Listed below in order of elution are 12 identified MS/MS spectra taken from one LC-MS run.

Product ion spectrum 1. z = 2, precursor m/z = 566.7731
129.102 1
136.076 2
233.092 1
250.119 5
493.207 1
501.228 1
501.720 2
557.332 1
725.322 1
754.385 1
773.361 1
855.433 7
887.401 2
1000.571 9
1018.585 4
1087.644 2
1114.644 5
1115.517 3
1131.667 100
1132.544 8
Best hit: NYTKEHNNL
Assignment confidence: 90%
Also possible: none found
Calculated mass: 1131.5309 Da | From protein: Biorientation of chromosomes in cell division protein 1-like 1 (BOD1L1, Q8NFC6) | Protein positions: 292-300 | Order not shown by the fragments: N1-Y2, K4-H6
Marked peaks: immonium Y (136.076), a2 (250.119), b8^2 (501.228), y6 (754.385), b6 (773.361), y7 (855.433), b7 (887.401), parent (1132.544)

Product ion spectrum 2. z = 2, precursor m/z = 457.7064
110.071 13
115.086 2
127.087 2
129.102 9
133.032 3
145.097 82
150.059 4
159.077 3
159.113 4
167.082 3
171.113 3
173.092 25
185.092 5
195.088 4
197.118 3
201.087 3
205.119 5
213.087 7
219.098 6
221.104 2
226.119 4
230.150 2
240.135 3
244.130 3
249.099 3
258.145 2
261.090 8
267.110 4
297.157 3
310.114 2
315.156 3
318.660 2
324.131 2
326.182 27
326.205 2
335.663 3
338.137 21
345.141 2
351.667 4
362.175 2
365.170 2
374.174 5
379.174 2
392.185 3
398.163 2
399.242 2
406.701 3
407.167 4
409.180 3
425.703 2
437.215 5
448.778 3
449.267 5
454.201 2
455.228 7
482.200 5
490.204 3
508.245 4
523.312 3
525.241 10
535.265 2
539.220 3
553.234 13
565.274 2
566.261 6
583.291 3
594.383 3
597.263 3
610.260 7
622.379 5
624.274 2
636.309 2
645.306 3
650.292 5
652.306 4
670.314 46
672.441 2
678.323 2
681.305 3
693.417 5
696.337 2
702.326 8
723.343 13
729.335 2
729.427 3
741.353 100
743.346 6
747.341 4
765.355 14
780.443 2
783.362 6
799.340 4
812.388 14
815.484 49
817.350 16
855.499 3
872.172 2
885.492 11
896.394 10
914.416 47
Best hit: PDGHTKEM
Assignment confidence: 90%
Also possible: none found
Calculated mass: 913.3964 Da | From protein: Bifunctional glutamate/proline--tRNA ligase (EPRS1, P07814) | Protein positions: 703-710 | Order not shown by the fragments: T5-K6
Marked peaks: immonium H (110.071), y1 (150.059), a2 (185.092), b2 (213.087), y2-H2O (261.090), b6^2 (318.660), y6^2 (351.667), b7-H2O^2 (374.174), a4 (379.174), b4 (407.167), y7^2 (409.180), b5-H2O (490.204), y4 (508.245), b6 (636.309), y5 (645.306), y6 (702.326), b7-H2O (747.341), b7 (765.355), y7-H2O (799.340), y7 (817.350)

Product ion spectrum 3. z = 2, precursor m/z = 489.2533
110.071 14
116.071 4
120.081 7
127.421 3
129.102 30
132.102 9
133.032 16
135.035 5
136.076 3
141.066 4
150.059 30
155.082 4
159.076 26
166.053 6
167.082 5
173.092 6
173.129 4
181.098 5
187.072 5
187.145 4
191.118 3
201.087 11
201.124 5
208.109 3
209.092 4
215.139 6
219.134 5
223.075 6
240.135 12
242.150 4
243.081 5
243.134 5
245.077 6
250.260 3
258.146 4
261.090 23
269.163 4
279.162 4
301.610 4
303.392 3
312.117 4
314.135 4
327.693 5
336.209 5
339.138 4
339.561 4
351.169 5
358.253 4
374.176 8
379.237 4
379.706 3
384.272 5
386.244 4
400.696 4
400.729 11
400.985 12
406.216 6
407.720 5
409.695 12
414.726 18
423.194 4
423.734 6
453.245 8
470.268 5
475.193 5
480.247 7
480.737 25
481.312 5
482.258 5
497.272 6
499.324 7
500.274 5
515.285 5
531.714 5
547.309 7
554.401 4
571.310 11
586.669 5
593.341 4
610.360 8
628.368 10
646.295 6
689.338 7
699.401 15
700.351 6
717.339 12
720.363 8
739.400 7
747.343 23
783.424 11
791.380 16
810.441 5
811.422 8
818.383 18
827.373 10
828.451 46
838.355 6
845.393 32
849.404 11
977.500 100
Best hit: KEKLEAEM
Assignment confidence: 99%
Also possible: none found
Calculated mass: 976.4899 Da | Order not shown by the fragments: none
Marked peaks: y1 (150.059), b2-H2O (240.135), b2 (258.146), y2-H2O (261.090), b3 (386.244), b7-NH3^2 (406.216), b7^2 (414.726), parent-H2O^2 (480.247), parent-NH3^2 (480.737), b4-H2O (481.312), b4 (499.324), int(EKLE) (500.274), b5-H2O (610.360), b5 (628.368), b6 (699.401), y6 (720.363), b7-H2O (810.441), b7-NH3 (811.422), b7 (828.451), y7 (849.404), parent (977.500)

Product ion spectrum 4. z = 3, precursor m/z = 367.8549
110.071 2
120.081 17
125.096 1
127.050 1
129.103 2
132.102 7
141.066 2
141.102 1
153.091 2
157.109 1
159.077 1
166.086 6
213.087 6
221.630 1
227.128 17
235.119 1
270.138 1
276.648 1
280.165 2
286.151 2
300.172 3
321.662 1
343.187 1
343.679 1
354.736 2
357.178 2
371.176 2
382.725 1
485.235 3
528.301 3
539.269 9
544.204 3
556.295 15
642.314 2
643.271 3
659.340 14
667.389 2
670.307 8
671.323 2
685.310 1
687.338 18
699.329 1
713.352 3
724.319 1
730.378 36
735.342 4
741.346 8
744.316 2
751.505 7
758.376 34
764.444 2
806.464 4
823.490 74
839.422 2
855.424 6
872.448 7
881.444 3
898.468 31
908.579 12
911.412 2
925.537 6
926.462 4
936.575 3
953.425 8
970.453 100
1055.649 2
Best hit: RERNMAPDL
Assignment confidence: 99%
Also possible: none found
Calculated mass: 1100.5397 Da | From protein: Alpha-adducin (ADD1, P35611) | Protein positions: 37-45 | Order not shown by the fragments: R1-E2
Marked peaks: y1 (132.102), int(PD) (213.087), b3^2 (221.630), b4-NH3^2 (270.138), b2 (286.151), b6-NH3^2 (371.176), a4 (528.301), b4-NH3 (539.269), b4 (556.295), y6-NH3 (643.271), a5 (659.340), b5-NH3 (670.307), b5 (687.338), a6 (730.378), b6-NH3 (741.346), b6 (758.376), b7 (855.424), b8-NH3 (953.425), b8 (970.453)

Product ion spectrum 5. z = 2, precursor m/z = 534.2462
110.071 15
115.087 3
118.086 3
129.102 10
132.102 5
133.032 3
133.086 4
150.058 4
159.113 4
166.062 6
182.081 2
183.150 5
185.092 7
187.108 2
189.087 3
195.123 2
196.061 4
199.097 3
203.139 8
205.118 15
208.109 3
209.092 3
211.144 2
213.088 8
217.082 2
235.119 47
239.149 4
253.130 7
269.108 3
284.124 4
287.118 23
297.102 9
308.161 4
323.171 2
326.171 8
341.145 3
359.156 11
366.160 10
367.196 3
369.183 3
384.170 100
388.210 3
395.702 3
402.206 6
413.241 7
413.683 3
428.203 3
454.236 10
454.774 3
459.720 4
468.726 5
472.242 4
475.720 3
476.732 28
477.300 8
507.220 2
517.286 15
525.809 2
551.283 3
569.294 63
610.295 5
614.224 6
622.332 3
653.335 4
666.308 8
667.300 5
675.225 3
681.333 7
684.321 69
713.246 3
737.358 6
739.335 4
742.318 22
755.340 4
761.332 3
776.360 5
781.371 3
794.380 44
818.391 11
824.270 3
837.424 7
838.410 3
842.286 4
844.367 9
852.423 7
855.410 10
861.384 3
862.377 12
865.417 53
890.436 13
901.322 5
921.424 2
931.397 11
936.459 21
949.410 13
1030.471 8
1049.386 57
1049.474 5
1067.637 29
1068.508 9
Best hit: DPLKDDPHM
Assignment confidence: 99%
Also possible: none found
Calculated mass: 1066.4753 Da | From protein: DNA excision repair protein ERCC-6 (ERCC6, Q03468) | Protein positions: 1089-1097 | Order not shown by the fragments: none
Marked peaks: immonium H (110.071), y1 (150.058), a2 (185.092), b2 (213.088), y2-H2O (269.108), y2 (287.118), b3-H2O (308.161), b3 (326.171), int(KDD) (359.156), y3-H2O (366.160), y3 (384.170), y7^2 (428.203), b8^2 (459.720), int(LKDD) (472.242), y8^2 (476.732), b5-H2O (551.283), b5 (569.294), y5 (614.224), b6-H2O (666.308), b6-NH3 (667.300), b6 (684.321), y6 (742.318), b7 (781.371), y7 (855.410)

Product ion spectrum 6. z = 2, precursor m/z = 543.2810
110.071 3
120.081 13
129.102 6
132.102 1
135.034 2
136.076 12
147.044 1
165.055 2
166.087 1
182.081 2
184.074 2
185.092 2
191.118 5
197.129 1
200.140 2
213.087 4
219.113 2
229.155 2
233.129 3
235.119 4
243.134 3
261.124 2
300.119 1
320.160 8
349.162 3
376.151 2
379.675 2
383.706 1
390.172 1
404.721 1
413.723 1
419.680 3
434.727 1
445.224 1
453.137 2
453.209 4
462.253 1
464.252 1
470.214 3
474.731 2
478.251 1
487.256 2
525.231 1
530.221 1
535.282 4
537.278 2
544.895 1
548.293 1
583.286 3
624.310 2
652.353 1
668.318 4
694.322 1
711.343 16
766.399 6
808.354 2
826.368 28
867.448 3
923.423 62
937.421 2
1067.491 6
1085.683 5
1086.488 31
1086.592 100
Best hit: FAAKPHNPGF
Assignment confidence: 90%
Also possible: none found
Calculated mass: 1084.5454 Da | From protein: Interleukin enhancer-binding factor 3 (ILF3, Q12906) | Protein positions: 614-623 | Order not shown by the fragments: F1-A2, A3-K4, P5-H6, P8-G9
Marked peaks: immonium H (110.071), immonium F (120.081), y1 (166.087), a2 (191.118), b2 (219.113), y3 (320.160), b7^2 (383.706), b6 (652.353), y6 (668.318), b7 (766.399), y8 (867.448)

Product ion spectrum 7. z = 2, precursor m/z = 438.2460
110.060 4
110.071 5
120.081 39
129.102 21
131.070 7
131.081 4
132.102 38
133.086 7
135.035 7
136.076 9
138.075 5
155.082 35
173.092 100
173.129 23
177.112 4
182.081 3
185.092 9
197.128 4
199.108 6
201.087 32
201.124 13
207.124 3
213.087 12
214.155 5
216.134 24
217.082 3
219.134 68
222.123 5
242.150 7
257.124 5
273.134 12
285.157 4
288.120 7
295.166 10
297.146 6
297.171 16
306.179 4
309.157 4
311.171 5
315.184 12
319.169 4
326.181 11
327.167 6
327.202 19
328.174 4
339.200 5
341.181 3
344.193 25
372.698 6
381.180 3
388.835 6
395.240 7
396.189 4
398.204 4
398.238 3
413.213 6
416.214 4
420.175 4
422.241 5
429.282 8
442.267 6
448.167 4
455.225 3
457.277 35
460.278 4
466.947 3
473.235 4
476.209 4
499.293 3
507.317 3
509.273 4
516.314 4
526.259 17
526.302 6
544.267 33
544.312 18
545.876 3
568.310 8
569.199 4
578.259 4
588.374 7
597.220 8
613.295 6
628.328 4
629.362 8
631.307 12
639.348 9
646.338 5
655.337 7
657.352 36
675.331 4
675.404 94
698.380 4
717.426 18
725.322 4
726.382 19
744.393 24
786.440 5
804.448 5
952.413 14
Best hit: AESKQISL
Assignment confidence: 99%
Also possible: none found
Calculated mass: 874.4760 Da | From protein: Utrophin (UTRN, P46939) | Protein positions: 1325-1332 | Order not shown by the fragments: Q5-I6
Marked peaks: y1 (132.102), a2 (173.092), b2 (201.087), y2-H2O (201.124), int(QI-CO) (214.155), int(SK) (216.134), int(ES) (217.082), y2 (219.134), int(QI) (242.150), b3 (288.120), int(SKQ-H2O) (326.181), int(SKQ) (344.193), b7^2 (372.698), b4-H2O (398.204), b4 (416.214), y4-H2O (442.267), int(SKQI) (457.277), y4 (460.278), int(ESKQ) (473.235), b5-H2O (526.259), y5 (588.374), a6 (629.362), b6-H2O (639.348), b6 (657.352), y6 (675.404), b7-H2O (726.382), b7 (744.393), y7-H2O (786.440), y7 (804.448)

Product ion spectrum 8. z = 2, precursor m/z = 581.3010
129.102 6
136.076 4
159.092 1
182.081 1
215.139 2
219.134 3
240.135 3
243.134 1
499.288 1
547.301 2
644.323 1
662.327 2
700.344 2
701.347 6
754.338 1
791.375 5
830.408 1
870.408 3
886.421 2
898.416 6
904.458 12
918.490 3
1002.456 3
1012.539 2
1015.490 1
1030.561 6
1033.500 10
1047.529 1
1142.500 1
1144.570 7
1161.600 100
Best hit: KEIEDLQRM
Assignment confidence: 99%
Also possible: none found
Calculated mass: 1160.5860 Da | From protein: Unconventional myosin-X (MYO10, Q9HD67) | Protein positions: 895-903 | Order not shown by the fragments: L6-R8
Marked peaks: b2-H2O (240.135), y4 (547.301), y5-H2O (644.323), y5 (662.327), y6 (791.375), y7 (904.458), b8 (1012.539), y8-H2O (1015.490), y8 (1033.500), parent (1161.600)

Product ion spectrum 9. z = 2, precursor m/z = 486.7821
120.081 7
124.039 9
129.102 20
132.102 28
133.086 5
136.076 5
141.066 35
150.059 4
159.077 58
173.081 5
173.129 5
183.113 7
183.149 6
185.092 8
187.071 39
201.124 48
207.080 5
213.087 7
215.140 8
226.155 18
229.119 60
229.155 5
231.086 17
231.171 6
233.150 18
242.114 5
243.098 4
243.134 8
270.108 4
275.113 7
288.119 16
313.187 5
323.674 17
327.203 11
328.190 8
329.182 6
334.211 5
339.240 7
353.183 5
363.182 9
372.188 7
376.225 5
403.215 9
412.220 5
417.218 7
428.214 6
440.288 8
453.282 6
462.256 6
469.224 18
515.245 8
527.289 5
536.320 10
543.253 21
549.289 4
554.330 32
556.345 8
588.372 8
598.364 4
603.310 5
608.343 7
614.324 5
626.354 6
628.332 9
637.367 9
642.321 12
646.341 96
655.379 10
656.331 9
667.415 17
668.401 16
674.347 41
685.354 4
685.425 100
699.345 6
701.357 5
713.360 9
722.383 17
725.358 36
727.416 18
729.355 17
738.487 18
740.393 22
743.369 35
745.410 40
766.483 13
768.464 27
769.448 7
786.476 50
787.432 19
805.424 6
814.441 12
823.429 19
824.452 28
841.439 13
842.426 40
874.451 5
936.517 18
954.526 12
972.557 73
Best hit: GEKKLPIGM
Assignment confidence: 90%
Also possible: none found
Calculated mass: 971.5474 Da | From protein: AP-3 complex subunit beta-1 (AP3B1, O00203) | Protein positions: 920-928 | Order not shown by the fragments: G1-E2, K3-L5
Marked peaks: y1 (150.059), a2 (159.077), b2 (187.071), y2 (207.080), b6^2 (327.203), y4 (417.218), b5 (556.345), a7 (738.487), b7 (766.483), parent (972.557)
Further peaks fit a co-eluting peptide: GETPKINTL (2+), giving y1 (132.102), y2 (233.150), b3 (288.119), y5 (588.372), b6 (626.354), y6 (685.425), b7 (740.393), y7 (786.476), b8 (841.439)

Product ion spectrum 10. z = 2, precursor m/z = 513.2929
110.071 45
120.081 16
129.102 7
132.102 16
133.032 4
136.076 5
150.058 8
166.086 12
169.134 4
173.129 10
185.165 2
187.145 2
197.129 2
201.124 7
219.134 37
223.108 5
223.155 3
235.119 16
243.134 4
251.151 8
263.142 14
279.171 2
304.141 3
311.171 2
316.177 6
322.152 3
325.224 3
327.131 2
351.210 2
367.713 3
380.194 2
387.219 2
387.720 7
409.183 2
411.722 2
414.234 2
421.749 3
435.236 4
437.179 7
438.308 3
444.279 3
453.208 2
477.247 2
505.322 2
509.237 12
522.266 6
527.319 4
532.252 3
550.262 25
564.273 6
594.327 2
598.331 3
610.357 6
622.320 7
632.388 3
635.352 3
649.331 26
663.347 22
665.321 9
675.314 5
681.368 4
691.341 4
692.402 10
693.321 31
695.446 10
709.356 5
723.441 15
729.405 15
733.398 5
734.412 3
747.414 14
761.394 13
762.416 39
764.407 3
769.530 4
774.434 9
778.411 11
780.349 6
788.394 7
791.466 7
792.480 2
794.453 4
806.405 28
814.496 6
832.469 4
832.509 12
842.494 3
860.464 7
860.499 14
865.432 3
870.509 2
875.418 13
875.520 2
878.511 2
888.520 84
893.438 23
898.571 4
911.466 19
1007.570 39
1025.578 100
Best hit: HPVKIGDLF
Assignment confidence: 99%
Also possible: none found
Calculated mass: 1024.5706 Da | From protein: SRSF protein kinase 2 (SRPK2, P78362) | Protein positions: 69-77 | Order not shown by the fragments: K4-G6
Marked peaks: immonium H (110.071), immonium F (120.081), y1 (166.086), b2 (235.119), y2 (279.171), b3-H2O (316.177), int(PVK) (325.224), y7-NH3^2 (387.720), int(KIGD) (414.234), b8-H2O^2 (421.749), int(PVKI) (438.308), int(PVKIGD) (610.357), b6 (632.388), y6 (692.402), b7-H2O (729.405), b7 (747.414), y7-NH3 (774.434), y7 (791.466), a8 (832.509), b8-H2O (842.494), b8 (860.499), y8-H2O (870.509), y8 (888.520), parent (1025.578)

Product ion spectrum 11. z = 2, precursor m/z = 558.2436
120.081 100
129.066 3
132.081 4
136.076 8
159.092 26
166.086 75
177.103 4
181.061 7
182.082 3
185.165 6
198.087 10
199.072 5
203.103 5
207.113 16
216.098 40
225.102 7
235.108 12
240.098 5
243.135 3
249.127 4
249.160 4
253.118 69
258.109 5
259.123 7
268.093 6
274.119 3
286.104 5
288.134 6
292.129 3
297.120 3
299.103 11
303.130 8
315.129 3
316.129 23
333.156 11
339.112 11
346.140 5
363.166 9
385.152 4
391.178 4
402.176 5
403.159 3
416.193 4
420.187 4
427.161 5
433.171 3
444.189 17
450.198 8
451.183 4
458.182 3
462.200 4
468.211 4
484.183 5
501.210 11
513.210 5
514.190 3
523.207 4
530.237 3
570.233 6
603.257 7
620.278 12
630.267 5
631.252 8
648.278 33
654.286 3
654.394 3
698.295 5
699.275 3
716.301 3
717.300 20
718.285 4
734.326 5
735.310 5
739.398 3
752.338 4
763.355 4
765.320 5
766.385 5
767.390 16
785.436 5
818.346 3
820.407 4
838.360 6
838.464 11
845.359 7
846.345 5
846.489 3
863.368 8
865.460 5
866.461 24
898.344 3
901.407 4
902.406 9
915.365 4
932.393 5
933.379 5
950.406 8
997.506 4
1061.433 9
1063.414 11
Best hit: WEQGFSQSF
Assignment confidence: 99%
Also possible: none found
Calculated mass: 1114.4720 Da | From protein: Catenin beta-1 (CTNNB1, P35222) | Protein positions: 66-74 | Order not shown by the fragments: W1-E2
Marked peaks: immonium F (120.081), immonium W (159.092), y1 (166.086), int(SQ-H2O) (198.087), int(SQ) (216.098), y2-H2O (235.108), int(EQ-H2O) (240.098), y2 (253.118), int(EQ) (258.109), int(GFS-H2O) (274.119), a2 (288.134), int(GFS) (292.129), int(EQG-H2O) (297.120), int(SQS) (303.130), int(EQG) (315.129), b2 (316.129), int(QGF) (333.156), y3-H2O (363.166), a3 (416.193), int(QGFS) (420.187), b3-NH3 (427.161), b3 (444.189), y4-H2O (450.198), y4-NH3 (451.183), int(EQGF) (462.200), y4 (468.211), b4-NH3 (484.183), b4 (501.210), b5-H2O (630.267), b5-NH3 (631.252), b5 (648.278), y6-H2O (654.286), b6-H2O (717.300), b6-NH3 (718.285), b6 (735.310), b7-H2O (845.359), b7-NH3 (846.345), b7 (863.368), b8-H2O (932.393), b8-NH3 (933.379), b8 (950.406)

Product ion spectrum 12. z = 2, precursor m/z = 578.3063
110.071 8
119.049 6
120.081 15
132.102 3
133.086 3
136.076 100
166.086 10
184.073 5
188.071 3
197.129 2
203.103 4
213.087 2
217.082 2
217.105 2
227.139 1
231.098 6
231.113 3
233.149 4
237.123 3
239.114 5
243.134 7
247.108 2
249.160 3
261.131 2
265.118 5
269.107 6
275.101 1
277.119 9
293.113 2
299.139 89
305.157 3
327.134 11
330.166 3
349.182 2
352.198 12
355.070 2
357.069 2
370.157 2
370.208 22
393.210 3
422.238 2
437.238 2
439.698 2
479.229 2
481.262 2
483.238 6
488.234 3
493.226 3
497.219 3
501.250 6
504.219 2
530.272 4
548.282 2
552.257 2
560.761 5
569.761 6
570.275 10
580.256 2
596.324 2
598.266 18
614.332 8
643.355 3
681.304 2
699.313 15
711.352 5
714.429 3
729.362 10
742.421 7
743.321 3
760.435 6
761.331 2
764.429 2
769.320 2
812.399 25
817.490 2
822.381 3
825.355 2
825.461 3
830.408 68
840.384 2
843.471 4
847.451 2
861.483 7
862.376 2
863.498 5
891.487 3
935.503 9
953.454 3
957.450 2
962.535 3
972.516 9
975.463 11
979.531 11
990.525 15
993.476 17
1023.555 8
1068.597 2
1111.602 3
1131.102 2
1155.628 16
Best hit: EYVRLVTEF
Assignment confidence: 99%
Also possible: none found
Calculated mass: 1154.5972 Da | From protein: RNA-binding protein NOB1 (NOB1, Q9ULX3) | Protein positions: 61-69 | Order not shown by the fragments: E1-Y2, L5-V6
Marked peaks: immonium F (120.081), immonium Y (136.076), y1 (166.086), a2 (265.118), b2-H2O (275.101), y2-H2O (277.119), b2 (293.113), int(VTE) (330.166), b7-H2O^2 (422.238), b4-H2O (530.272), b4 (548.282), b5-H2O (643.355), b6-H2O (742.421), b6 (760.435), y6 (764.429), b7-H2O (843.471), b7 (861.483), y7 (863.498), a8 (962.535), b8-H2O (972.516), b8 (990.525)
Further peaks fit a co-eluting peptide: YYTDIMHTL (2+), giving y1 (132.102), y2 (233.149), b2 (327.134), y3 (370.208), y4 (501.250), y5 (614.332), y6 (729.362), y7 (830.408), y8 (993.476)

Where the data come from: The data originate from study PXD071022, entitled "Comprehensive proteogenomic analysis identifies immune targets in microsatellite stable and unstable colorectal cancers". Organism(s): Homo sapiens. Conditions of this sample: material: primary tumor tissue (large intestine); clinical group: colorectal adenocarcinoma; extract: HLA class I peptides (W6/32 immunoprecipitation). Peptides analyzed as is, no protease digest. The spectra were recorded on Orbitrap Ascend.